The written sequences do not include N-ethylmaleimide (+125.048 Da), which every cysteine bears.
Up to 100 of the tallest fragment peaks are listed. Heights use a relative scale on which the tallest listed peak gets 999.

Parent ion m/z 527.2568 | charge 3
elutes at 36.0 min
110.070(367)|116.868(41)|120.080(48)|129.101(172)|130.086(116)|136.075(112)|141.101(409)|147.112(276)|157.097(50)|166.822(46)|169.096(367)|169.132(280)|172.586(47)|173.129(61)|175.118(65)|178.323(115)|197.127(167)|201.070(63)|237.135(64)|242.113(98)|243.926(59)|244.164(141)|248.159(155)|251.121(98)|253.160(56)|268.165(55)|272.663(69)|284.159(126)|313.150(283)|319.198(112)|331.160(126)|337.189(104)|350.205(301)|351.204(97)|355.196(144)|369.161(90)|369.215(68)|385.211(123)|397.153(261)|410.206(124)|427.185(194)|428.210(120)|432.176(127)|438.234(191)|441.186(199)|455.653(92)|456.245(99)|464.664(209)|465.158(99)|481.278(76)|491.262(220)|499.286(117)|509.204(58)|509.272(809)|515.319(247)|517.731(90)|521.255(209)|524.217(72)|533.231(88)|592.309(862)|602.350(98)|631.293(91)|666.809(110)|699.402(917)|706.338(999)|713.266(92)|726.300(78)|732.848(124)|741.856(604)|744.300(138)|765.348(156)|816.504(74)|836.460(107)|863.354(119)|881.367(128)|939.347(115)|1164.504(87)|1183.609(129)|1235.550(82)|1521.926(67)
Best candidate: PACPYSHPSPVATK
Est. probability: 0.99
Modifications: only the fixed ones; Elemental formula: C71H106N18O21S; Error: -0.9 ppm; Matched intensity: 64%; Bond coverage: 10 of 13; Neutral mass: 1578.749 Da; Residues the ladder does not order: P4-S6, P10-V11
Fragment matches:
706.338 y12++
699.402 y7
592.309 y11++
741.856 y13++
141.101 a2
110.070 immonium H
169.096 b2
350.205 y7++
169.132 int. PV-CO
147.112 y1
397.153 b3
515.319 y5
521.255 parent-H2O+++
441.186 b7++
129.101 y1-H2O
197.127 int. PV
248.159 y2
355.196 int. SPVA
744.300 b6
1183.609 y11
881.367 b7
432.176 b7-H2O++
284.159 int. SPV
732.848 y13-H2O++
863.354 b7-H2O
130.086 y1-NH3
319.198 y3
136.075 immonium Y
666.809 b12++
836.460 y8
602.350 y6
631.293 b11++
369.161 a3
533.231 b9++
726.300 b6-H2O
524.217 b9-H2O++
369.215 int. PVAT
268.165 int. PVA

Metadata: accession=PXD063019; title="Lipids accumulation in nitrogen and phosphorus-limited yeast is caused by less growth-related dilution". The study's record names Yarrowia lipolytica and Rhodotorula toruloides. Proteins were digested with trypsin. The method of fragmentation was HCD.